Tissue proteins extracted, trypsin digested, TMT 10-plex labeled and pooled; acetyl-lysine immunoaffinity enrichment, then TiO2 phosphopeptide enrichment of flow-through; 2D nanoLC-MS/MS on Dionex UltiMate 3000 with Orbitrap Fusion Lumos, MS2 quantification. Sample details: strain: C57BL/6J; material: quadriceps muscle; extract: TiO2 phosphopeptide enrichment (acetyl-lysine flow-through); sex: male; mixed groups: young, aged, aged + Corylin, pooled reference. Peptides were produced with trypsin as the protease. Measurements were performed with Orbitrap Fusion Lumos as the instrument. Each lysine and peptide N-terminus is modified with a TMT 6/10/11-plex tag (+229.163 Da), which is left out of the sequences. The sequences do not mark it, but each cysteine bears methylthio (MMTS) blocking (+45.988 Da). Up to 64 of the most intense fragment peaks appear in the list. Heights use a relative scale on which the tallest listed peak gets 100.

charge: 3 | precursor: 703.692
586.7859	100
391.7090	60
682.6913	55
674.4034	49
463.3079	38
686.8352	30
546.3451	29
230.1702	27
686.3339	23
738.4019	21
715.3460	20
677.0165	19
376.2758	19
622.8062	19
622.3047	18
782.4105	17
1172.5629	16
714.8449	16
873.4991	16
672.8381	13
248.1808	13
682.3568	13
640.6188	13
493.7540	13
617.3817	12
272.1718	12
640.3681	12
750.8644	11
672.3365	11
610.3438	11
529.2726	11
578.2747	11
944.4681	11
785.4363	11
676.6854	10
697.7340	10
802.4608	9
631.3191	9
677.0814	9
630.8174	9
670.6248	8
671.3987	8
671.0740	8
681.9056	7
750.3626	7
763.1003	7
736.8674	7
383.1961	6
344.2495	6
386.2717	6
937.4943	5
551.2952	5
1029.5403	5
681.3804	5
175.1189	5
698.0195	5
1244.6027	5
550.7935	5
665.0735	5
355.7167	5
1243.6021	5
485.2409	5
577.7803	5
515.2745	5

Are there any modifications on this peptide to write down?
Yes, specifically oxidation on M14.

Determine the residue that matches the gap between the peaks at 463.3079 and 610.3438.
The gap is 147.0359, which matches methionine (M) with oxidation, residue mass 147.0354.

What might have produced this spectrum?
RHSGDFGADAQGAM(ox)SK, probability 99%

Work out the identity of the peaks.
y1 (376.2758), y2 (463.3079), y3 (610.3438), y4 (681.3804), y5 (738.4019), y7 (937.4943), b1 (386.2717), b5 (782.4105), b5^2 (391.7090), b7^2 (493.7540), b8^2 (529.2726), b9 (1172.5629), b9^2 (586.7859), b10 (1243.6021), b10^2 (622.3047), b11^2 (686.3339), b12^2 (714.8449), b13^2 (750.3626), y3-CH4SO (546.3451), y4-CH4SO (617.3817), y5-CH4SO (674.4034), y6-CH4SO (802.4608), y7-CH4SO (873.4991), b5-NH3^2 (383.1961), b7-NH3^2 (485.2409), b9-H2O^2 (577.7803), b9-NH3^2 (578.2747), precursor-CH4SO^3 (682.3568), precursor-NH3^3 (698.0195), tag ion (230.1702), b10^2 iso1 (622.8062), b11^2 iso1 (686.8352), b12^2 iso1 (715.3460), b13^2 iso1 (750.8644), b10 iso1 (1244.6027)

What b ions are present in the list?
b1, b5, b7, b8, b9, b10, b11, b12 and b13.

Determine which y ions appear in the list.
y1, y2, y3, y4, y5 and y7.

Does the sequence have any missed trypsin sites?
Uncut after R1; total 1.